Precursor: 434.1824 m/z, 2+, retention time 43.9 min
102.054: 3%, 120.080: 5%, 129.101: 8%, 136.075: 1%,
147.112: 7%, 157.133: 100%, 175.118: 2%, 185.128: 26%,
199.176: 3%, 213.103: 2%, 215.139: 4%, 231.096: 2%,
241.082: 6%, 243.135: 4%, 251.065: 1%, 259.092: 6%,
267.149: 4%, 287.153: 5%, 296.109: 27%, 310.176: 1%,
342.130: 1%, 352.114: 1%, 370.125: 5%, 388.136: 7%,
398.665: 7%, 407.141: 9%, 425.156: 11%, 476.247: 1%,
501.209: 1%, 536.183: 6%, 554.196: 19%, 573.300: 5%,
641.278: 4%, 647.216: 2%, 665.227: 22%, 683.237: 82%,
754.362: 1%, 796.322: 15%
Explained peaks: 147.112 is y1 | 296.109 is y2 | 425.156 is y3 | 554.196 is y4 | 683.237 is y5 | 796.322 is y6 | 398.665 is y6^2 | 185.128 is b2 | 129.101 is y1-H2O | 407.141 is y3-H2O | 536.183 is y4-H2O | 665.227 is y5-H2O | 157.133 is a2 | 215.139 is LE-CO internal | 231.096 is EE-CO internal | 241.082 is EE-H2O internal | 243.135 is LE internal | 259.092 is EE internal | 370.125 is EEE-H2O internal | 388.136 is EEE internal | 102.054 is immonium E
Shortlist:
1) ALEEEC[Methylthio]K (secure, 99%)
Formula: C34H58N8O14S2; Theoretical neutral mass: 866.3514 Da; Bond coverage: 6 of 6; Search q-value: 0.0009; Neutral mass: 866.350 Da; Stretches of unproven order: none

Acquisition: Material from Heligmosomoides polygyrus bakeri was analysed. Experimental condition: material: excretory-secretory products; time: L4 stage (6 days post infection). Enzyme: trypsin. Source instrument: LTQ Orbitrap Elite.